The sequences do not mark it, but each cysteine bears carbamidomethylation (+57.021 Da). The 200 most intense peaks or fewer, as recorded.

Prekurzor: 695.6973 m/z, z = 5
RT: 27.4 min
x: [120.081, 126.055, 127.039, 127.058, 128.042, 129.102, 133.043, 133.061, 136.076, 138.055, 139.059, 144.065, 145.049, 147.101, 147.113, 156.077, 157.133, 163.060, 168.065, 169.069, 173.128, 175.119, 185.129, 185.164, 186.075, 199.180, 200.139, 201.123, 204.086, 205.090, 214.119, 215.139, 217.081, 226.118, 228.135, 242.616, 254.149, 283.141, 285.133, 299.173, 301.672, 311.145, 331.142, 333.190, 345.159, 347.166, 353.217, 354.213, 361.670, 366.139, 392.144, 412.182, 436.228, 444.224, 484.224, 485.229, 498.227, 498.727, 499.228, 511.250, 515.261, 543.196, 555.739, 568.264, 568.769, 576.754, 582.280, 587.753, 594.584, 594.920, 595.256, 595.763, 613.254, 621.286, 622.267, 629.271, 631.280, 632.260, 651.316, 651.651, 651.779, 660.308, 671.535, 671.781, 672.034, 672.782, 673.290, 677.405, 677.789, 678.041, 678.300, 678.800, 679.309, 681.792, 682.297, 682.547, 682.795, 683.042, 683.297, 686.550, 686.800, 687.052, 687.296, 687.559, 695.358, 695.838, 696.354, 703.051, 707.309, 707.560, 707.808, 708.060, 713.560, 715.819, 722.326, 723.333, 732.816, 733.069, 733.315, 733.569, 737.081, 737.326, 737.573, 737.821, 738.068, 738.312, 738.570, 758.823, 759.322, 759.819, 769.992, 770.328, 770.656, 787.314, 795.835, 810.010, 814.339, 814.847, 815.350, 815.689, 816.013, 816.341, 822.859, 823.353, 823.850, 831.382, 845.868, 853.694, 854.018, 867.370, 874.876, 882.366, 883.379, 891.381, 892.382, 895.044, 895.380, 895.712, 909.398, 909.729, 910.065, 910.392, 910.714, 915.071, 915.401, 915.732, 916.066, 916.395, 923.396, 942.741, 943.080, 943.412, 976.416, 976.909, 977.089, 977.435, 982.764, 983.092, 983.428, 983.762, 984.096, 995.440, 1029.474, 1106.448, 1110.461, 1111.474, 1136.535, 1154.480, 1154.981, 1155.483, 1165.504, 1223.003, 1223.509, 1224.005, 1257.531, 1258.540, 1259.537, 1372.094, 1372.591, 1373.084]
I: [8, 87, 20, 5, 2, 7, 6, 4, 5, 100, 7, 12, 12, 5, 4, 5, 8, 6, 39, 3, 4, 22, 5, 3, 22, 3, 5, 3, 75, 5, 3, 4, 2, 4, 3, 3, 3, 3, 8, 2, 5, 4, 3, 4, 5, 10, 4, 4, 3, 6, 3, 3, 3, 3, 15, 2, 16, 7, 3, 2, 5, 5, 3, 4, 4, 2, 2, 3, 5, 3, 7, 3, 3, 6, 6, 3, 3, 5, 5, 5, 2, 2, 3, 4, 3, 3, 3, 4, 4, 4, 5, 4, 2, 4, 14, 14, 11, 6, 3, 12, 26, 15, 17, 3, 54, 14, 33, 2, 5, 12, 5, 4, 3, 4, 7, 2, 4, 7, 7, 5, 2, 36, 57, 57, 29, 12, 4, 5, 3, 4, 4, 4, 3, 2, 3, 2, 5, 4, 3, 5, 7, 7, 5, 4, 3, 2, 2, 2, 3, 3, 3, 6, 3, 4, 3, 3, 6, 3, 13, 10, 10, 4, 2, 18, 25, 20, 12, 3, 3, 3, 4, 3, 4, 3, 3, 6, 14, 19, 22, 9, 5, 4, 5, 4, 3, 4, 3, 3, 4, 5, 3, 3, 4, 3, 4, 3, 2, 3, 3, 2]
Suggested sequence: ALN[Glycan:HexNAc2Hex2]HSEYFHQCVFDLCTHHGDR with an M+1 precursor (confidence 0.90)
Modified residues: an N-glycan of composition HexNAc2Hex2 on N3
Chemical formula: C146H213N39O56S2
Monoisotopic mass: 3472.4460 Da
Intensity explained: 55%
Bonds covered: 14 of 21
Protein match: Mucin-2 (Fcgbpl1, E9PVG8)
Residues: 2242-2263
Observed mass: 3473.450 Da (M+1 peak)
Stretches of unproven order: A1-L2, S5-F8, C11-V12, F13-D14, G20-D21
Explained peaks: imm. F at 120.081 | imm. C(cam) at 133.043 | imm. Y at 136.076 | oxonium HexNAc fragment at 138.055 | oxonium HexNAc fragment iso1 at 139.059 | oxonium HexNAc fragment at 144.065 | a2 at 157.133 | oxonium HexNAc-2H2O at 168.065 | oxonium HexNAc-2H2O iso1 at 169.069 | y1 at 175.119 | b2 at 185.129 | oxonium HexNAc-H2O at 186.075 | internal-LN-CO at 200.139 | oxonium HexNAc at 204.086 | oxonium HexNAc iso1 at 205.090 | internal-SE at 217.081 | internal-LN at 228.135 | y4²⁺ at 242.616 | internal-FH at 285.133 | y5²⁺ at 311.145 | y3 at 347.166 | y6²⁺ at 361.670 | oxonium HexHexNAc at 366.139 | b4 at 436.228 | y4 at 484.224 | y4 iso1 at 485.229 | y8²⁺ at 498.227 | y8²⁺ iso1 at 498.727 | y8²⁺ iso2 at 499.228 | y14³⁺ at 594.584 | y14³⁺ iso1 at 594.920 | y5 at 621.286 | Y0⁴⁺ at 686.550 | Y0⁴⁺ iso1 at 686.800 | Y0⁴⁺ iso2 at 687.052 | y6 at 722.326 | y6 iso1 at 723.333 | Y1⁴⁺ at 737.326 | Y1⁴⁺ iso1 at 737.573 | Y1⁴⁺ iso2 at 737.821 | Y1⁴⁺ iso3 at 738.068 | y12²⁺ at 758.823 | y12²⁺ iso1 at 759.322 | y12²⁺ iso2 at 759.819 | y18³⁺ at 769.992 | y18³⁺ iso1 at 770.328 | y18³⁺ iso2 at 770.656 | y13-NH3²⁺ at 814.339 | y13-NH3²⁺ iso1 at 814.847 | y13-NH3²⁺ iso2 at 815.350 | y19³⁺ at 815.689 | y13²⁺ at 822.859 | y13²⁺ iso1 at 823.353 | y13²⁺ iso2 at 823.850 | y7 at 882.366 | y14²⁺ at 891.381 | Y0³⁺ at 915.071 | Y0³⁺ iso1 at 915.401 | Y0³⁺ iso2 at 915.732 | Y0³⁺ iso3 at 916.066 | y8-H2O at 977.435 | Y1³⁺ at 982.764 | Y1³⁺ iso1 at 983.092 | Y1³⁺ iso2 at 983.428 | Y1³⁺ iso3 at 983.762 | y8 at 995.440 | y18²⁺ at 1154.480 | y18²⁺ iso1 at 1154.981 | y18²⁺ iso2 at 1155.483 | y19²⁺ at 1223.003 | y19²⁺ iso1 at 1223.509 | y19²⁺ iso2 at 1224.005 | y10 at 1257.531 | y10 iso1 at 1258.540 | y10 iso2 at 1259.537

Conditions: The origin of the sample is Mus musculus. The sample: material: prostate tissue small extracellular vesicles; extract: ultracentrifugation with iodixanol density cushion. Peptides were produced with trypsin as the protease. Acquisition: HCD on Q Exactive HF.